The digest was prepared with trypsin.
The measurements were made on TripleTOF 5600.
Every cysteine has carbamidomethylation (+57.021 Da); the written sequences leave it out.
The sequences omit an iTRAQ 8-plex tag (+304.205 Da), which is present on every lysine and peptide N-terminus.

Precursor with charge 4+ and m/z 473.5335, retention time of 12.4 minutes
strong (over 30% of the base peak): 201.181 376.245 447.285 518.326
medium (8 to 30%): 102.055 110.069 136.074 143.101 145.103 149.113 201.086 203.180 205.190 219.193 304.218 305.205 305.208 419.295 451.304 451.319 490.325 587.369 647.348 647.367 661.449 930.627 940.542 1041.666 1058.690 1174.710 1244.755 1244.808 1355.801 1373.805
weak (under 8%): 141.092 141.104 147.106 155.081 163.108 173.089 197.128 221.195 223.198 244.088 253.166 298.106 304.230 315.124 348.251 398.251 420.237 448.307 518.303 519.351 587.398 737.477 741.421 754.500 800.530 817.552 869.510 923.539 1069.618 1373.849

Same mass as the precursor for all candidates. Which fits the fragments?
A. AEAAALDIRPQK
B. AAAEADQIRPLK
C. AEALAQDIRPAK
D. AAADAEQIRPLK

B fits best.

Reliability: confident, 99%
Peak labels: 102.06 is Imm-E; 201.09 is int(AE); 348.25 is a1; 376.25 is b1; 398.25 is int(QIR); 419.30 is a2; 447.29 is b2; 451.32 is y1; 490.33 is a3; 518.33 is b3; 587.37 is y7++; 647.37 is b4; 661.45 is y3; 800.53 is y4-NH3; 817.55 is y4; 930.63 is y5; 1041.67 is y6-NH3; 1058.69 is y6; 1244.76 is y8; 1355.80 is y9-H2O; 1373.81 is y9